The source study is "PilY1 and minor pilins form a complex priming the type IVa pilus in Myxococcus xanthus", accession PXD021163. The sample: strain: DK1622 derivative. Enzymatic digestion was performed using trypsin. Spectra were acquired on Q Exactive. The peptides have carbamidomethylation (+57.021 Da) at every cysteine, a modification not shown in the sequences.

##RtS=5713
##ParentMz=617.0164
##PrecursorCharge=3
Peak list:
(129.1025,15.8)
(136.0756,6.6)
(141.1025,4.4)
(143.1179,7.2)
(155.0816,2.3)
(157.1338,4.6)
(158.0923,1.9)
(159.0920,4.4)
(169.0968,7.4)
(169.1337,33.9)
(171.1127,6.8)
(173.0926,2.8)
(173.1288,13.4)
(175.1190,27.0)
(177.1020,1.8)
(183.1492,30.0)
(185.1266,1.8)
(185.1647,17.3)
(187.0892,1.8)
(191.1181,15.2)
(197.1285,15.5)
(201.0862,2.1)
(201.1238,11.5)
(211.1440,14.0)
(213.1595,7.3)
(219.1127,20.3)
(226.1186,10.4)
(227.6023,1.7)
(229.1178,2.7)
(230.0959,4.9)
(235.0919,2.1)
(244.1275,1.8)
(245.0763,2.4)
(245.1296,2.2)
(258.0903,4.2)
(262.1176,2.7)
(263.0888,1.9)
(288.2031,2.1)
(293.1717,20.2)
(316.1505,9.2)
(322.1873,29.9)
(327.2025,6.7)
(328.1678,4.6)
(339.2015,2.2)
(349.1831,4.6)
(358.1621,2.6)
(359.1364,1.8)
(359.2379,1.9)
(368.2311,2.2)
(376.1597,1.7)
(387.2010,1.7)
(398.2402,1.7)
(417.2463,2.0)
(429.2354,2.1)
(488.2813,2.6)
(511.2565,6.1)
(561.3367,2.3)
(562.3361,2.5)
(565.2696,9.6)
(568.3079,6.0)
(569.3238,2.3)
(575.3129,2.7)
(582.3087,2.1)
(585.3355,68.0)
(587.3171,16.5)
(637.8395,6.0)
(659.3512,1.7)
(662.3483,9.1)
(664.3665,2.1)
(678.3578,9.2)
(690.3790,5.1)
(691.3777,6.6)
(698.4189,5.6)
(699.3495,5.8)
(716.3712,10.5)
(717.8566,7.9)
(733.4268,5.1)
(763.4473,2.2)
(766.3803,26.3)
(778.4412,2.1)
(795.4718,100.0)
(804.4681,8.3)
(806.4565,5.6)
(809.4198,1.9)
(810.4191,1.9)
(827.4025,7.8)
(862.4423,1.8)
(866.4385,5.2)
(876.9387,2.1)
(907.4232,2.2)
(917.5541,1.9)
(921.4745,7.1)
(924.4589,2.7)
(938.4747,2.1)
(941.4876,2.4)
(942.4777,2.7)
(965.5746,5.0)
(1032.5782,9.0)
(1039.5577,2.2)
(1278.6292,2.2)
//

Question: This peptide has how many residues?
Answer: Residue count: 18.

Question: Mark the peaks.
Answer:
mz,ion
175.12,y(1)
417.25,y(3)
488.28,y(4)
585.34,y(5)
293.17,y(5)^2+
698.42,y(6)
795.47,y(7)
398.24,y(7)^2+
965.57,y(9)
213.16,b(2)
327.20,b(3)
659.35,b(6)
716.37,b(7)
941.49,b(10)
158.09,y(1)-NH3
568.31,y(5)-NH3
778.44,y(7)-NH3
699.35,b(7)-NH3
924.46,b(10)-NH3
185.16,a(2)
226.12,int. AGP
339.20,int. PAGL
376.16,int. NFN

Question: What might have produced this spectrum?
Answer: VINFNAGPAGLPLPALER
Certainty: almost certain, 99%
Other contenders: n/a

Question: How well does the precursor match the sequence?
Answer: m/z (calc) = 617.0159; error = +0.9 ppm.

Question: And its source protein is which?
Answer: Phosphoserine aminotransferase (serC, Q1D2L9), residues 3 to 20.

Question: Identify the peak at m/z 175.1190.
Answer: The peak at m/z 175.1190 belongs to y(1), i.e. the last residue (R), charge 1+.

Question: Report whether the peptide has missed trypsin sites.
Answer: No missed sites.